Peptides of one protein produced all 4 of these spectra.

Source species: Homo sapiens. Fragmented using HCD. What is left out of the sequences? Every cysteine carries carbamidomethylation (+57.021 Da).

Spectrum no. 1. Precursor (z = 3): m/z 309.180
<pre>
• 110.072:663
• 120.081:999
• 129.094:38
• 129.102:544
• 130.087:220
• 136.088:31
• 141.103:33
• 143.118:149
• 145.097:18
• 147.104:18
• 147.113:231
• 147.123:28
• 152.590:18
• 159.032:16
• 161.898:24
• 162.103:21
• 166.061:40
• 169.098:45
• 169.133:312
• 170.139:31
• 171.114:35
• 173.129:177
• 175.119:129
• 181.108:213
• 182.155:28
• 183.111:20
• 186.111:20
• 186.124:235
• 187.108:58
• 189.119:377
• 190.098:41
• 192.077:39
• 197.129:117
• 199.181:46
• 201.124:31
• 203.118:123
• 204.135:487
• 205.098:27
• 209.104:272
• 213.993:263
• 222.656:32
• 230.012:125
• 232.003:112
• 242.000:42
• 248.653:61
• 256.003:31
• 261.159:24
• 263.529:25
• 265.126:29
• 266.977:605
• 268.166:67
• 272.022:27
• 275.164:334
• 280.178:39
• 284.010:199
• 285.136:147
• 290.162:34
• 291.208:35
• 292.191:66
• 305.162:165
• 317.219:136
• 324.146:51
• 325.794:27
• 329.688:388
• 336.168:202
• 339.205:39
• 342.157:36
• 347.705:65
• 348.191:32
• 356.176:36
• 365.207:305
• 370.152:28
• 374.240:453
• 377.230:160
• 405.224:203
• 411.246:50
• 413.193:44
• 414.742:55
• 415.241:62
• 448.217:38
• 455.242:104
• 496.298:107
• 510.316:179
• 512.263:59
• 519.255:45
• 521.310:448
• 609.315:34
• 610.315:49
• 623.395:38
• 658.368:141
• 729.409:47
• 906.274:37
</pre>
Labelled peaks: 147.11 = y1 +K; 204.14 = y2 +G; 317.22 = y3 +L; 374.24 = y4 +G; 521.31 = y5 +F; 261.16 = y5++; 658.37 = y6 +H; 329.69 = y6++; 729.41 = y7 +A; 365.21 = y7++; 414.74 = y8++ +V; 197.13 = b2 +PV; 268.17 = b3 +A; 405.22 = b4 +H; 203.12 = b4++; 609.32 = b6 +FG; 305.16 = b6++; 129.10 = y1-H2O; 130.09 = y1-NH3; 186.12 = y2-H2O; 187.11 = y2-NH3; 169.13 = a2; 377.23 = a4; 143.12 = internal VA-CO; 171.11 = internal VA; 181.11 = internal AH-CO; 205.10 = internal FG; 209.10 = internal AH; 285.14 = internal HF; 342.16 = internal HFG; 413.19 = internal AHFG; 455.24 = internal VAHF; 110.07 = immonium H; 120.08 = immonium F; 170.14 = a2 isotope
Sequence: PVAHFGLGK
Confidence: very high, 99%
Next best: -

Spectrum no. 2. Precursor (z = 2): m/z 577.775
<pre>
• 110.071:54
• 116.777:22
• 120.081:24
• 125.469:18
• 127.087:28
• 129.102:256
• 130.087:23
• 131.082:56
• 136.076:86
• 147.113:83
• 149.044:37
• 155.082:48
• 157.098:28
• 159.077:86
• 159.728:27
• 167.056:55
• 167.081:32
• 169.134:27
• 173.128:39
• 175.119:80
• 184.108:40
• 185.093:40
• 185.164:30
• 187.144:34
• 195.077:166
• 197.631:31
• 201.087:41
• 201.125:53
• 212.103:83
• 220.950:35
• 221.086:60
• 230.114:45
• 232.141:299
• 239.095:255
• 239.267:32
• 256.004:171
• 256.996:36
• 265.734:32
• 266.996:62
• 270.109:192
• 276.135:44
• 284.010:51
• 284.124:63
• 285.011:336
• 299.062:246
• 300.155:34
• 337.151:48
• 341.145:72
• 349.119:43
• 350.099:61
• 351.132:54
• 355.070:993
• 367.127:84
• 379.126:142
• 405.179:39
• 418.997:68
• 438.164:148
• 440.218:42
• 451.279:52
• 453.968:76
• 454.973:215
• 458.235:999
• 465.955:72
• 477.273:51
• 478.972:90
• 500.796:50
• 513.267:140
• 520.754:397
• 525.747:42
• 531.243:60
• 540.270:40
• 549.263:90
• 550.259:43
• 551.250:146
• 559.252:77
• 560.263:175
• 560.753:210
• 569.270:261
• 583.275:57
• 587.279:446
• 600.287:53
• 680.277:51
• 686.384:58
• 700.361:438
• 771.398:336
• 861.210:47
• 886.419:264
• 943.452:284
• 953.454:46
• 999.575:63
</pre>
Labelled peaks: 175.12 = y1 +R; 232.14 = y2 +G; 458.24 = y4 +PE; 587.28 = y5 +E; 700.36 = y6 +L; 771.40 = y7 +A; 886.42 = y8 +D; 943.45 = y9 +G; 520.75 = y10++ +P; 212.10 = b2 +NP; 195.08 = b2-NH3; 367.13 = b4-NH3; 438.16 = b5-NH3; 550.26 = b6-H2O; 551.25 = b6-NH3; 184.11 = a2; 569.27 = parent-NH3++; 127.09 = internal PG-CO; 155.08 = internal PG; 270.11 = internal PGD; 284.12 = internal PEG; 300.16 = internal DAL; 341.15 = internal PGDA; 583.28 = internal PGDALE
Sequence: NPGDALEPEGR
Confidence: very high, 99%
Next best: -

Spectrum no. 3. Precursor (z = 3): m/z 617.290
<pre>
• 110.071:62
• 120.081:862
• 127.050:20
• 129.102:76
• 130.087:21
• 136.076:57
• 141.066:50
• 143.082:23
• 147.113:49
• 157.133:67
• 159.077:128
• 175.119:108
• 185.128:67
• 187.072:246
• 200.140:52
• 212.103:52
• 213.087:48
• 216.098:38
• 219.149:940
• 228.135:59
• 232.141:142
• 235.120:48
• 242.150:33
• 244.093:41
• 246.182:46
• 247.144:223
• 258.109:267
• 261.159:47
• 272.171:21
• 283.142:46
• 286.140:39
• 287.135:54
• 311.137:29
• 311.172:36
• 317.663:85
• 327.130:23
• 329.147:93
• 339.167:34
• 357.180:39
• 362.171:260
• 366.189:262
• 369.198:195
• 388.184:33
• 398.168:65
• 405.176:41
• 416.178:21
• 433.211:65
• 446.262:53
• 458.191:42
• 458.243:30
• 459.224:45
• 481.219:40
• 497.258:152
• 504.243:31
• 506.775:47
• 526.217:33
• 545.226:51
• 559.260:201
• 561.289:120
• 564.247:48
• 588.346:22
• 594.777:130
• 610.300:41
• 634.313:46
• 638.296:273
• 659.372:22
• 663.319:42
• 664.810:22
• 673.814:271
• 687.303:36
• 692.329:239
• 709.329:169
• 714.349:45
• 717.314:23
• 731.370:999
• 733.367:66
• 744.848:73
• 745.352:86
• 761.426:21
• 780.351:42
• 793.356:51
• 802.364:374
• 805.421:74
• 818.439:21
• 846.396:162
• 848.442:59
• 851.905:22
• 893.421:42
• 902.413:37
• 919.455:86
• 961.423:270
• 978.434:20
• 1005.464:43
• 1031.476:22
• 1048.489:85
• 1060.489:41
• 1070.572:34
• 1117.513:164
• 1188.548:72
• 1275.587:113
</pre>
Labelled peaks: 175.12 = y1 +R; 232.14 = y2 +G; 369.20 = y3 +H; 497.26 = y4 +Q; 634.31 = y5 +H; 317.66 = y5++; 731.37 = y6 +P; 366.19 = y6++; 846.40 = y7 +D; 961.42 = y8 +D; 481.22 = y8++; 1060.49 = y9 +V; 1117.51 = y10 +G; 559.26 = y10++; 1188.55 = y11 +A; 594.78 = y11++; 1275.59 = y12 +S; 638.30 = y12++; 673.81 = y13++ +A; 709.33 = y14++ +A; 744.85 = y15++ +A; 802.36 = y16++ +D; 851.91 = y17++ +V; 247.14 = b2 +FV; 362.17 = b3 +D; 433.21 = b4 +A; 504.24 = b5 +A; 714.35 = y6-NH3; 664.81 = y13-H2O++; 793.36 = y16-H2O++; 219.15 = a2; 141.07 = internal AS-H2O; 143.08 = internal AA; 159.08 = internal AS; 187.07 = internal DA; 213.09 = internal DP; 216.10 = internal SAG; 228.14 = internal AGV; 235.12 = internal PH; 258.11 = internal DAA; 286.14 = internal VDA; 287.14 = internal ASAG; 329.15 = internal DAAA; 357.18 = internal VDAA; 110.07 = immonium H; 120.08 = immonium F; 745.35 = y15++ isotope
Sequence: FVDAAASAGVDDPHQHGR
Confidence: very high, 99%
Next best: -

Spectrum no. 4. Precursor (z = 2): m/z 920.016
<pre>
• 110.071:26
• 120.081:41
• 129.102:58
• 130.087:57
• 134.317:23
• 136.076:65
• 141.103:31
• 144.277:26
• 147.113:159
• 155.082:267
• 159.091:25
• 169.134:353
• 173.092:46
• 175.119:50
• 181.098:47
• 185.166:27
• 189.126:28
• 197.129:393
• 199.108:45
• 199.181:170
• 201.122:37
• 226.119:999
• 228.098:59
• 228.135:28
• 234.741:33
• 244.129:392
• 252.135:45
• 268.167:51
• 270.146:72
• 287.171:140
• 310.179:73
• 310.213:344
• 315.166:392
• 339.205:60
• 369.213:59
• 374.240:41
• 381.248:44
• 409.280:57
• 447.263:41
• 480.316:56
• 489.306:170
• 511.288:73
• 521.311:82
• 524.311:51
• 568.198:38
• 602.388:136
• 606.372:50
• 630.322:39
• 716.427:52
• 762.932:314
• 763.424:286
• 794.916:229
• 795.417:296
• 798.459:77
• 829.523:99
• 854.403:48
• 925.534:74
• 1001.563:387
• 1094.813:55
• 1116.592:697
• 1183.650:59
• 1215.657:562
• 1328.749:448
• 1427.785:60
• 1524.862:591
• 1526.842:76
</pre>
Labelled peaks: 147.11 = y1 +K; 489.31 = y5; 602.39 = y6 +L; 716.43 = y7 +N; 1001.56 = y10 +GDL; 1116.59 = y11 +D; 1215.66 = y12 +V; 1328.75 = y13 +L; 1524.86 = y15 +PV; 762.93 = y15++; 798.46 = y16++ +A; 173.09 = b2 +AT; 244.13 = b3 +A; 315.17 = b4 +A; 511.29 = b6 +PV; 129.10 = y1-H2O; 130.09 = y1-NH3; 155.08 = b2-H2O; 226.12 = b3-H2O; 287.17 = a4; 169.13 = internal PV-CO; 197.13 = internal PV; 228.14 = internal LN; 268.17 = internal APV; 310.21 = internal PVL; 339.21 = internal AAPV; 381.25 = internal APVL; 409.28 = internal PVLV; 524.31 = internal PVLVD
Sequence: ATAAPVLVDGDLNLGSVVK
Confidence: very high, 99%
Next best: -

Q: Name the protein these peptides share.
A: Cartilage acidic protein 1 (CRTAC1, Q9NQ79).

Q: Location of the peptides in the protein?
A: FVDAAASAGVDDPHQHGR (276-293), NPGDALEPEGR (393-403), PVAHFGLGK (489-497), ATAAPVLVDGDLNLGSVVK (636-654).

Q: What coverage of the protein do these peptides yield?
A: The covered part amounts to 57 of 661 residues (9%).